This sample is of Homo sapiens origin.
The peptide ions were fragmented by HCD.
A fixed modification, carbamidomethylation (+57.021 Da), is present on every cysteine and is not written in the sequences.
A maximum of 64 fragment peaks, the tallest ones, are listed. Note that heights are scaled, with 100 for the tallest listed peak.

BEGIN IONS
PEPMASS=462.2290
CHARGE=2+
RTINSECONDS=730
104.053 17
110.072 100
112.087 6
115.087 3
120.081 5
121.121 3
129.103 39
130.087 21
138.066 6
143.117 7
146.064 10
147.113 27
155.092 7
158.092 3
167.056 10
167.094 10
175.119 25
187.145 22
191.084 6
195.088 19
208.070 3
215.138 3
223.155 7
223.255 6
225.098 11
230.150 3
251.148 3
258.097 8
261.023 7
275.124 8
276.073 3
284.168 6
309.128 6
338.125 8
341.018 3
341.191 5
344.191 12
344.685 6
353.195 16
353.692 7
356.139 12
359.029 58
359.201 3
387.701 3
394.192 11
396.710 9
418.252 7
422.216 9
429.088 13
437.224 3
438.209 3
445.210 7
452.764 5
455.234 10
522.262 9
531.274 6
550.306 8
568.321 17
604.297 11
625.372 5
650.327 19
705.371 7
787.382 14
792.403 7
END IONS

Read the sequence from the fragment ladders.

The precursor m/z of 462.2290 at charge 2+ translates to a neutral mass of 922.443 Da.

Stepping through the y ions from the C-terminus, beginning from water plus a proton (19.018):
y1 147.113: +128.095 = K
y2 284.168: +137.055 = H
y3 341.191: +57.023 = G
y4 455.234: +114.043 = N
y5 568.321: +113.087 = L/I
y6 705.371: +137.050 = H
y7 792.403: +87.032 = S
Mass difference, last y ion to MH+: 131.05 = M

Match: MSHLNGHK, calculated mass 922.444 Da. These steps cannot tell L from I.

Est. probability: 0.99
Peaks accounted for: immonium M = 104.053 | immonium H = 110.072 | y1-H2O+ = 129.103 | y1-NH3+ = 130.087 | y1+ = 147.113 | a2+ = 191.084 | y2+ = 284.168 | int NGH = 309.128 | b3-H2O+ = 338.125 | y3+ = 341.191 | y6-NH3++ = 344.685 | y6++ = 353.195 | b3+ = 356.139 | y7-H2O++ = 387.701 | y7++ = 396.710 | int HLNG = 422.216 | y4-H2O+ = 437.224 | y4-NH3+ = 438.209 | y4+ = 455.234 | y5+ = 568.321 | y6+ = 705.371 | y7+ = 792.403